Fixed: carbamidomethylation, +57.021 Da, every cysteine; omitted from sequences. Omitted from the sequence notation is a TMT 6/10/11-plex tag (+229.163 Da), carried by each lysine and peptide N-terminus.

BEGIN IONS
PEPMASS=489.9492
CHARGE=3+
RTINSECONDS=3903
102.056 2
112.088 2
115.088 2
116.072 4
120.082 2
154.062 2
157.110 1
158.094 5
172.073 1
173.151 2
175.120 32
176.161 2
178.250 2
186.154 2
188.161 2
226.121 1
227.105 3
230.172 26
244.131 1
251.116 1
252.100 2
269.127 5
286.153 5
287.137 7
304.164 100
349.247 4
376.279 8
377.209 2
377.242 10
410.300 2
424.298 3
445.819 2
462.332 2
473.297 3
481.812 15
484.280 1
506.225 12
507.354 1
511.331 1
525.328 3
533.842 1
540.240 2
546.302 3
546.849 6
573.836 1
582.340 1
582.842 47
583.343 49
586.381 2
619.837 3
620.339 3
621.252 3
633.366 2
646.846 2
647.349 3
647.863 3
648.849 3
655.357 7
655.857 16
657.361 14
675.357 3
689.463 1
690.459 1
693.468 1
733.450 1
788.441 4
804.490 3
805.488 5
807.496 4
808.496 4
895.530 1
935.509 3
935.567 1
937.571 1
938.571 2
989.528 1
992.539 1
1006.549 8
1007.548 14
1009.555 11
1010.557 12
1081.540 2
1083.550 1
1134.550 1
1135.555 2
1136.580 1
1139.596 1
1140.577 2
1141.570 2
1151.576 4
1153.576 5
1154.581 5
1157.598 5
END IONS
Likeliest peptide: FIKDSDER (99%)
Modifications: only the fixed ones | Calculated mass: 1466.8135 Da | Precursor error: +8.4 ppm | Intensity explained: 60% | Bond coverage: 6 of 7 | Taxon: Desulfitobacterium hafniense | Precursor neutral mass: 1466.826 Da | Order not fixed by the main ion series: I2-K3
Assignments: 102.056 imm. E; 112.088 imm. R-NH3; 120.082 imm. F; 157.110 y1-H2O; 158.094 y1-NH3; 175.120 y1; 230.172 cleaved tag; 286.153 y2-H2O; 287.137 y2-NH3; 304.164 y2; 349.247 a1; 377.242 b1; 424.298 b3²⁺; 462.332 a2; 473.297 b4-NH3²⁺; 481.812 b4²⁺; 506.225 y4; 525.328 b5²⁺; 546.302 y7²⁺; 573.836 b6-H2O²⁺; 582.842 b6²⁺; 583.343 b6²⁺ iso1; 586.381 internal IKD; 621.252 y5; 675.357 internal KDSD

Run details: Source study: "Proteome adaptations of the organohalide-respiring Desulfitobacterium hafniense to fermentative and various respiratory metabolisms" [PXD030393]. Sample source (organism): Desulfitobacterium hafniense DCB-2. Experimental condition: strain: DCB-2; material: cells; extract: OFF-Gel peptide fraction; fraction: 02. The digest was prepared with trypsin. Instrument: Orbitrap Fusion Lumos, HCD.